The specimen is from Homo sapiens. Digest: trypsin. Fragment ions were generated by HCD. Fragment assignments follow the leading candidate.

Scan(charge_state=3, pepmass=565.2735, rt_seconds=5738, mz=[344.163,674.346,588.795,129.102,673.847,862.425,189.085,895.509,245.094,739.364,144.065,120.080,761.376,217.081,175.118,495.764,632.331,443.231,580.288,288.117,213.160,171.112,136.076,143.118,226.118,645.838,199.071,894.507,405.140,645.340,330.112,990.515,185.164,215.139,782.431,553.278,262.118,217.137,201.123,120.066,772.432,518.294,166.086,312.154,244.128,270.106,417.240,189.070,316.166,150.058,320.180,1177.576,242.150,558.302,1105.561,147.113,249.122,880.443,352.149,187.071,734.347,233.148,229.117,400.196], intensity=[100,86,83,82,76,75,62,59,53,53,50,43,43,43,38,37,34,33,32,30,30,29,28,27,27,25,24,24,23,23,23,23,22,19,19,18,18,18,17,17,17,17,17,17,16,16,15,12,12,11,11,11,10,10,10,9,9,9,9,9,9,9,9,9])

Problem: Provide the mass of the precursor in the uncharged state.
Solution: The neutral mass is 1692.799 Da, from (m/z − 1.00728) × 3.

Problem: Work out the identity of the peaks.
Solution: internal GI-CO at 143.118, internal GI at 171.112, y1 at 175.118, internal AD at 187.071, internal MG at 189.070, a2 at 189.085, b2-H2O at 199.071, internal TL at 215.139, b2 at 217.081, internal GIA at 242.150, internal DK at 244.128, b3-H2O at 330.112, b4 at 405.140, y3 at 417.240, y8++ at 495.764, y4 at 518.294, y9++ at 553.278, y10-NH3++ at 580.288, y10++ at 588.795, y5 at 632.331, y11++ at 645.340, y11++ isotope at 645.838, y12++ at 673.847, y12++ isotope at 674.346, y13++ at 739.364, y6 at 761.376, y7 at 862.425, y8 at 990.515, y9 at 1105.561

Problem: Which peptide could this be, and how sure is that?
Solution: {"DTMGIADKTENTLER": "firm"}

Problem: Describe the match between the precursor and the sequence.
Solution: Error -0.1 ppm vs. calculated m/z 565.2736.

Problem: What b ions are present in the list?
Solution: b2 and b4.

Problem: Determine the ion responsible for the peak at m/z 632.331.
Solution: m/z 632.331 corresponds to y5, i.e. the last 5 residues (NTLER), charge 1+.